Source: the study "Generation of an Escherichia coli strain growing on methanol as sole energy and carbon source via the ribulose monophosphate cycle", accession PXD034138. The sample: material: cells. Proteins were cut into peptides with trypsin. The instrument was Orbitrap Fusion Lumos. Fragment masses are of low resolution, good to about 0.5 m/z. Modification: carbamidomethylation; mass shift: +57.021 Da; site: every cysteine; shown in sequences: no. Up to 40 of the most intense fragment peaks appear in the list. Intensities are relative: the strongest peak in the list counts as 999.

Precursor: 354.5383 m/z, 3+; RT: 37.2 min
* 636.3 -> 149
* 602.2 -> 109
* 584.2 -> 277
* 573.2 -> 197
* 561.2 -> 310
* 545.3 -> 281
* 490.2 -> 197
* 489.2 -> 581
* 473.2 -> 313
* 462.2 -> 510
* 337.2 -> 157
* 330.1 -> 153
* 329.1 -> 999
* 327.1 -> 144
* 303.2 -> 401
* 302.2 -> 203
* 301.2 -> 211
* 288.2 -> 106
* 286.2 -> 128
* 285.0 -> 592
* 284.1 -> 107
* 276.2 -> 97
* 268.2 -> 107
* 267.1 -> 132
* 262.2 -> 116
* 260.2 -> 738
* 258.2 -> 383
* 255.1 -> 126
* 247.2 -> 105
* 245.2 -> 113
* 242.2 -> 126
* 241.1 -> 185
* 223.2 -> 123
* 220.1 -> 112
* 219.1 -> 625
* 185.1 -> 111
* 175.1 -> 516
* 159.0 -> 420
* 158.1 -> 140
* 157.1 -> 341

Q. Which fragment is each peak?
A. 157.1 [y1-H2O]; 159.0 [imm(W)]; 175.1 [y1]; 241.1 [b2-NH3]; 245.2 [y3^2 or y5^3]; 258.2 [b2]; 301.2 [a3]; 303.2 [y2]; 329.1 [b3]; 489.2 [y3]; 490.2 [y3 iso1]; 573.2 [b5]; 636.3 [y4]

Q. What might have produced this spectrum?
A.
1. TRAPFWKR (0.99)

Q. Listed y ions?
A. y1, y2, y3 and y4.